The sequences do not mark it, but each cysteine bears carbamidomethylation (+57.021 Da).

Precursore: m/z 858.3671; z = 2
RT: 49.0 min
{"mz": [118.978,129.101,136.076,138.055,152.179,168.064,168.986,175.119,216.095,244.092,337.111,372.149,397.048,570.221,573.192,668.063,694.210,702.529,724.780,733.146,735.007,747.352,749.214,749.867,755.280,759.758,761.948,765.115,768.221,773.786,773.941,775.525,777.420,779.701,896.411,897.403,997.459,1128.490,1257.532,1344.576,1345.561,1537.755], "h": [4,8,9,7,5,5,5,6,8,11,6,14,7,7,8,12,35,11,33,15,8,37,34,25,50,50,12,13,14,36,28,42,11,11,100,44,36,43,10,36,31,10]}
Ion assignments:
ion	m/z
y8	896.411
y10	1128.490
y12	1344.576
y9	997.459
b3	372.149
b2	244.092
y11	1257.532
imm. Y	136.076
a2	216.095
b5-H2O	570.221
y1	175.119
Proposed peptide: NEQSEMTPYAESSSR (confident)
Mods: none; Calculated mass: 1714.7104 Da; Share of listed intensity explained: 31%; Cleavages seen: 7 of 14

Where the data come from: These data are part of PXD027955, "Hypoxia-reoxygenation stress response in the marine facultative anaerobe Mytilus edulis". Sample source (organism): Mytilus edulis. Recorded for this sample: material: digestive gland mitochondria; extract: phosphoprotein enrichment; treatment: normoxic control. Protein cleavage by trypsin. Instrument | Q Exactive.